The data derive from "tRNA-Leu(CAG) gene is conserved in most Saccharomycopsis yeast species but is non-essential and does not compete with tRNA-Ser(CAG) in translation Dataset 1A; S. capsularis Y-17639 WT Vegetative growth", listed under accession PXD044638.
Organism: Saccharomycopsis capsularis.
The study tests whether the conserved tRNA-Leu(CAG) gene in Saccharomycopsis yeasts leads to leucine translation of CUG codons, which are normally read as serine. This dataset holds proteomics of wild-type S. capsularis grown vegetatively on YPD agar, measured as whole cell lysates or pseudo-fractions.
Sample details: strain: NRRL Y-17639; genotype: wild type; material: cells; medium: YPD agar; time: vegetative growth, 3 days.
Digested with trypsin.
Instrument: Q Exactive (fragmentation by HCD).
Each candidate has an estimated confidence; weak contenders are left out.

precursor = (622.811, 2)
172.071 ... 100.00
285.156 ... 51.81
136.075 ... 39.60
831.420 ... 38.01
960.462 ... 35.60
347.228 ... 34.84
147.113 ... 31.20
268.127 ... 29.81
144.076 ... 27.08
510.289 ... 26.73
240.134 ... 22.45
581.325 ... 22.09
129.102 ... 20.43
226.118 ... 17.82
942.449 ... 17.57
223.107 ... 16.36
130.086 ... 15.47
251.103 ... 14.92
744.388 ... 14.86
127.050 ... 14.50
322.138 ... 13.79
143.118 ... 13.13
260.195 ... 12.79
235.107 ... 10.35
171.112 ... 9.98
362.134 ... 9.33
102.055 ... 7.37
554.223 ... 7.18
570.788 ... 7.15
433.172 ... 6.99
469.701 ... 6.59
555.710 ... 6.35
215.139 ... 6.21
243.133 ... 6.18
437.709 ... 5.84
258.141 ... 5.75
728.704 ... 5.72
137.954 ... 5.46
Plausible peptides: {"NGLESYAYSLK": "99%"}
PTMs: none
Calculated mass: 1243.6085 Da
Matched intensity: 84%
Cleavages seen: 9 of 10
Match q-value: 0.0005
Source protein: Heat shock protein 70 (DASC09_056250, A0AAV5QUU3)
Neutral mass: 1243.607 Da
Order not shown by the fragments: N1-G2
Labelled peaks: y1 = 147.113; y2 = 260.195; y3 = 347.228; y4 = 510.289; y5 = 581.325; y6 = 744.388; y7 = 831.420; y8 = 960.462; b2 = 172.071; b3 = 285.156; y1-H2O = 129.102; y1-NH3 = 130.086; y8-H2O = 942.449; b3-NH3 = 268.127; a2 = 144.076; int. GL-CO = 143.118; int. GL = 171.112; int. LE-CO = 215.139; int. SY-CO = 223.107; int. YA = 235.107; int. LE = 243.133; int. SY = 251.103; int. SYA = 322.138; imm. E = 102.055; imm. Y = 136.075